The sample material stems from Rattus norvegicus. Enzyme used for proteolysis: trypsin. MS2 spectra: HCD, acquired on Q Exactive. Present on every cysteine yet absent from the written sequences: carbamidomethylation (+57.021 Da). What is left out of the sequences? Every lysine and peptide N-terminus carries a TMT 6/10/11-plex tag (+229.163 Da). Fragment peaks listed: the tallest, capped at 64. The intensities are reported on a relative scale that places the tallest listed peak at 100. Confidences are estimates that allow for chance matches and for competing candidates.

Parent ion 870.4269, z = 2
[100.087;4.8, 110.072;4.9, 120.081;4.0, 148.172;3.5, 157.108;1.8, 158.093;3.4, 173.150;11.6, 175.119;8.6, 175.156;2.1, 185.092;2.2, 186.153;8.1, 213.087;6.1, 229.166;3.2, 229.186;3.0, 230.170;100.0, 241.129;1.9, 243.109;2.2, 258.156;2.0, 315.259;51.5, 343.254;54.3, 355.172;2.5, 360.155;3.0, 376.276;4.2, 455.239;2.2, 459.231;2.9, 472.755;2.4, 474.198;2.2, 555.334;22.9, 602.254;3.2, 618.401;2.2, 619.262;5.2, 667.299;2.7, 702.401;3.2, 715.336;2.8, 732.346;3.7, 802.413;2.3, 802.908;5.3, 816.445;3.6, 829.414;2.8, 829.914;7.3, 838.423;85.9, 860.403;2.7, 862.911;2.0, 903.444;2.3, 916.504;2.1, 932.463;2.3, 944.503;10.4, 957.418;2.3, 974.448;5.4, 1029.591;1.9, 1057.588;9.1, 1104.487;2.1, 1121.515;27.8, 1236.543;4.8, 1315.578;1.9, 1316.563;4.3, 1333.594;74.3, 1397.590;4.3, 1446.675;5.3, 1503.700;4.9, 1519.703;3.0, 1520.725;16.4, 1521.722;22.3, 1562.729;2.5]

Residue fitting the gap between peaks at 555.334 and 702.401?
The gap comes to 147.067. The residue that fits is phenylalanine (F), residue mass 147.068.

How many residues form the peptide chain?
12 residues long.

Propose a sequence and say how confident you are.
LPDFNQICSNM(ox)R (confidence 99%)

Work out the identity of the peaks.
immonium F = 120.081; y1-H2O = 157.108; y1-NH3 = 158.093; y1 = 175.119; tag ion = 230.170; y2-CH4SO = 258.156; a1 = 315.259; b1 = 343.254; int PDF = 360.155; y4-CH4SO = 459.231; int PDFN = 474.198; b3 = 555.334; int PDFNQ = 602.254; y5-CH4SO = 619.262; b4 = 702.401; int PDFNQI = 715.336; y6-CH4SO = 732.346; b5 = 816.445; p-CH4SO²⁺ = 838.423; y7-CH4SO = 860.403; a6 = 916.504; b6 = 944.503; y8-CH4SO = 974.448; a7 = 1029.591; b7 = 1057.588; y9-CH4SO = 1121.515; y10-CH4SO = 1236.543; y11-CH4SO = 1333.594; y11 = 1397.590

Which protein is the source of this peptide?
Mitochondrial-processing peptidase subunit beta (Pmpcb, Q03346), residues 474 to 485.